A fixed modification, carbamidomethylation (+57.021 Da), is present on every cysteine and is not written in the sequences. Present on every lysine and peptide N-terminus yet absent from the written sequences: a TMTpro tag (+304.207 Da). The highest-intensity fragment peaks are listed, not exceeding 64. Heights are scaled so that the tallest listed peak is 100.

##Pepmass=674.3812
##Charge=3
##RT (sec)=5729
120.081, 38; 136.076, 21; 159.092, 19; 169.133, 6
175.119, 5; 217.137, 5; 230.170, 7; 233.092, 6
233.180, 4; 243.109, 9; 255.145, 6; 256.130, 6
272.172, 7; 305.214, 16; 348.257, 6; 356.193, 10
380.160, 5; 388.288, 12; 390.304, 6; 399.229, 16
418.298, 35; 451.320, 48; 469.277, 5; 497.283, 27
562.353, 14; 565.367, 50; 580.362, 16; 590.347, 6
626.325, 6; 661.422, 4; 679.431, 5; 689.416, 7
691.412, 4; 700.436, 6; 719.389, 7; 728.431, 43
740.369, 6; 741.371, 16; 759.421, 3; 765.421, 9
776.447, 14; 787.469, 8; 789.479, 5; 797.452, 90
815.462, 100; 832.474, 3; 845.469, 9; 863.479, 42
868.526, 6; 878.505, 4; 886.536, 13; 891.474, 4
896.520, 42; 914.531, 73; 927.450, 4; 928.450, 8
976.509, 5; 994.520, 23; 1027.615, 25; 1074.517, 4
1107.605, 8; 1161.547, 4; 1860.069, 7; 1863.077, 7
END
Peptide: LFYSVLMSN[Ammonia-loss]VEK - leaning
Neutral mass: 2020.122 Da
Interpreted peaks:
b(4): 815.462
b(4)-H2O: 797.452
b(5): 914.531
b(2): 565.367
y(1): 451.320
b(3): 728.431
b(5)-H2O: 896.520
y(5): 863.479
immonium F: 120.081
b(1): 418.298
b(6): 1027.615
y(6): 994.520
immonium Y: 136.076
y(2): 580.362
intact tag: 305.214
y(2)-H2O: 562.353
y(4): 776.447
a(5): 886.536
y(5)-H2O: 845.469
a(4): 787.469
y(7): 1107.605
a(3): 700.436
a(1): 390.304
y(3): 679.431
y(6)-H2O: 976.509
y(3)-H2O: 661.422
y(4)-NH3: 759.421

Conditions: The sample was prepared from Rattus norvegicus. The protease used was trypsin. Instrument = Q Exactive HF.